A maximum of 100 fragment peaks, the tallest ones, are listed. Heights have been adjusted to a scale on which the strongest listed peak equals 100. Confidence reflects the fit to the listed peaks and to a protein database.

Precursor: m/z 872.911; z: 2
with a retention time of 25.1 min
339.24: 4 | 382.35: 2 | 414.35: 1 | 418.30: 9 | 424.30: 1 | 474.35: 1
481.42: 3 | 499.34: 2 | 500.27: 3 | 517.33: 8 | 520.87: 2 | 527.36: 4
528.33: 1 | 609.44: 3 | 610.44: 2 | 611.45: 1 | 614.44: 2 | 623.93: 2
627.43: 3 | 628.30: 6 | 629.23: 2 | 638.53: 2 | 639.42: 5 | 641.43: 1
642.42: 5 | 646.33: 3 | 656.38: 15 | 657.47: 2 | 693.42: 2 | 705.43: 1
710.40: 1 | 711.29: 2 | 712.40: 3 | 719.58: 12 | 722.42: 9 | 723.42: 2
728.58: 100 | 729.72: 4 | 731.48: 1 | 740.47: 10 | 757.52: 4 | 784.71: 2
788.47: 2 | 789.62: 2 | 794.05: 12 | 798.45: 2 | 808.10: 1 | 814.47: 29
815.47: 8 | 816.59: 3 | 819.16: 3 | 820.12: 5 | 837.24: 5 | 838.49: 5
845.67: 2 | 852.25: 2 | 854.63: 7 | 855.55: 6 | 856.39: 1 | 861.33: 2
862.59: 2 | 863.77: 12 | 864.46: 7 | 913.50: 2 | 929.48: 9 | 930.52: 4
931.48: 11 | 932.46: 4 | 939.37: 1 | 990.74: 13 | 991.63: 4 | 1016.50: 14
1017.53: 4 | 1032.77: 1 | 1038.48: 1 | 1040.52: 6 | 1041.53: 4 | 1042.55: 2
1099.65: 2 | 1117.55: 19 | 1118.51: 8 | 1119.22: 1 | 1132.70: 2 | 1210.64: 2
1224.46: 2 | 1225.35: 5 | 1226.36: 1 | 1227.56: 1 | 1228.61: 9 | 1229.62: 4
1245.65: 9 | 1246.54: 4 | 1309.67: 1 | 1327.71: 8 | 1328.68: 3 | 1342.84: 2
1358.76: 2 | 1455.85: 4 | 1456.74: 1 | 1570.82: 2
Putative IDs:
* TGMPIQTSDPAEVGADR (99%)
Modified residues: none | Molecular formula: C71H117N21O28S | Bond coverage: 10 of 16 | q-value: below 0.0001 | Source protein: Type III pantothenate kinase (coaX, A0AAC9QTH8) | Location: 94-110 | Taxon: Eubacterium limosum | Measured neutral mass: 1743.807 Da
Identified fragments: 418.30 -> y4 | 517.33 -> y5 | 646.33 -> y6 | 712.40 -> b7-NH3 | 719.58 -> y14-H2O^2 | 728.58 -> y14^2 | 794.05 -> y15^2 | 814.47 -> y8 | 815.47 -> y8 iso1 | 863.77 -> precursor-H2O^2 | 929.48 -> y9 | 930.52 -> y9 iso1 | 931.48 -> b9 | 932.46 -> b9 iso1 | 1016.50 -> y10 | 1017.53 -> y10 iso1 | 1117.55 -> y11 | 1118.51 -> y11 iso1 | 1210.64 -> b12-H2O | 1228.61 -> b12 | 1229.62 -> b12 iso1 | 1245.65 -> y12 | 1246.54 -> y12 iso1 | 1327.71 -> b13 | 1328.68 -> b13 iso1

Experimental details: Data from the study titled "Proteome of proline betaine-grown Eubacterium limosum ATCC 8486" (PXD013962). Organism of origin: Eubacterium limosum. Experimental condition: strain: ATCC 8486; material: cells; medium: defined medium with 50 mM proline betaine; treatment: growth substrate proline betaine. enzyme=trypsin. Acquisition instrument: Orbitrap Fusion. The fragment scans are low resolution (about ±0.5 m/z).